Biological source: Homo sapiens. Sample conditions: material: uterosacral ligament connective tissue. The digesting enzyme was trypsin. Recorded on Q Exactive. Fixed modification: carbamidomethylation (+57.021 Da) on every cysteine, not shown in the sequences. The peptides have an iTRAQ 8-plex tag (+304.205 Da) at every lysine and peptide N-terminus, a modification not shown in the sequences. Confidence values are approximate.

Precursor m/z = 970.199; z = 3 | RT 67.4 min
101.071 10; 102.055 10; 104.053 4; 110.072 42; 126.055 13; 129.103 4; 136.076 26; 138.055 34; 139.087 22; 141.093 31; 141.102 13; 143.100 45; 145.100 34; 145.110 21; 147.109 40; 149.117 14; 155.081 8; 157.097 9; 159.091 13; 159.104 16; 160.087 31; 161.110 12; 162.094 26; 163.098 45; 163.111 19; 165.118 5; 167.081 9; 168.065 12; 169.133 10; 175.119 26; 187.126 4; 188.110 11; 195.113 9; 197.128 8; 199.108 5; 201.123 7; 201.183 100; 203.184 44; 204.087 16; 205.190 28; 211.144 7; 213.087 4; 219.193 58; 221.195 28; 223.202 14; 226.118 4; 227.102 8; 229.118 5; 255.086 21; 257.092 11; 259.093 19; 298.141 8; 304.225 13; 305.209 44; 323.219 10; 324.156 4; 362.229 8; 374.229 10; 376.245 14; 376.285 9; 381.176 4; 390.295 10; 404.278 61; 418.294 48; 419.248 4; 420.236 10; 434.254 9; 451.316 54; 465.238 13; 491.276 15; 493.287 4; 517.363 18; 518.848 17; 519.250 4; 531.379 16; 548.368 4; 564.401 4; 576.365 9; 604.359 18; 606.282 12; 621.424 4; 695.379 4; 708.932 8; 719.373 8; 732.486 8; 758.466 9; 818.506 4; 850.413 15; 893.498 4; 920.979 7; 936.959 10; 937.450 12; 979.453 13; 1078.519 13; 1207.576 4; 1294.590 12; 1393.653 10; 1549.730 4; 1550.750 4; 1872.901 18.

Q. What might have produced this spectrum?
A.
- VLSKPPEGVVSEVEMLSSQER, probability 0.99

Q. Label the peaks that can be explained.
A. 175.12 (y1), 519.25 (y4), 606.28 (y5), 719.37 (y6), 850.41 (y7), 979.45 (y8), 1078.52 (y9), 1207.58 (y10), 1294.59 (y11), 1393.65 (y12), 1549.73 (y14), 1872.90 (y17), 936.96 (y17 2+), 404.28 (b1), 517.36 (b2), 518.85 (b4 2+), 708.93 (b8 2+), 758.47 (b9 2+), 376.29 (a1), 101.07 (Q immonium), 102.06 (E immonium), 104.05 (M immonium)

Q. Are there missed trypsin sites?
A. None.

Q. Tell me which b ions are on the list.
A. b1, b2, b4, b8 and b9.

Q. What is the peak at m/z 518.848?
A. The ion at m/z 518.848 is b4 2+, corresponding to the first 4 residues (VLSK), charge 2+.

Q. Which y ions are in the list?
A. y1, y4, y5, y6, y7, y8, y9, y10, y11, y12, y14 and y17.